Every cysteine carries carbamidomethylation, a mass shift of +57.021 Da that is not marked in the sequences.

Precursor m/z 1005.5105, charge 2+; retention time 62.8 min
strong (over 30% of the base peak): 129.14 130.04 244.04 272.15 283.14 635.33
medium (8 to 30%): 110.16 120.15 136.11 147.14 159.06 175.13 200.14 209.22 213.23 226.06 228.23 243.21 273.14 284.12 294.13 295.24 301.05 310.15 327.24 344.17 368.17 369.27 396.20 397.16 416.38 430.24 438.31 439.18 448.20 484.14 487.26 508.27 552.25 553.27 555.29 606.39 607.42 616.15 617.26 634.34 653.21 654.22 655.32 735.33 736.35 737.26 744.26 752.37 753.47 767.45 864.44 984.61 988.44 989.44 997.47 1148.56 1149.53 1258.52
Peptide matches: {"FGDKWTQPANIVTNGAYK": "99%"}
Molecular formula: C92H136N24O27; Matched intensity: 33%; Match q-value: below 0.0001; Measured neutral mass: 2009.006 Da; Residues whose order the peaks leave open: F1-K4, Q7-I11, G15-A16
Explained peaks: y1-18 129.14, imm. Y 136.11, y1 147.14, imm. W 159.06, y2 310.15, b4-18 430.24, y4 438.31, b4 448.20, y5 552.25, a5 606.39, b5-18 616.15, b5 634.34, y6-18 635.33, y6 653.21, b6 735.33, y7 752.37, b11 1258.52

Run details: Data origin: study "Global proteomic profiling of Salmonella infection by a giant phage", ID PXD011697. The sample was sourced from Salmonella phage SPN3US. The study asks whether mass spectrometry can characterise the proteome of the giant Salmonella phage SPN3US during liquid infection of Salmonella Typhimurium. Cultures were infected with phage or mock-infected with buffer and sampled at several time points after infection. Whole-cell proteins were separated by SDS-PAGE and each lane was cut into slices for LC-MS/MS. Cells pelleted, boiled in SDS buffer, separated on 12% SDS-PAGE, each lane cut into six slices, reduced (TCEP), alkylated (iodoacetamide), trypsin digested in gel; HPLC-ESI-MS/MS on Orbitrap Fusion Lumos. Recorded for this sample: material: cells; medium: M9CA medium with glucose. Proteolysis: trypsin. Analysis was carried out on Orbitrap Fusion Lumos. Low-resolution MS/MS; allow 0.5 m/z on fragment masses.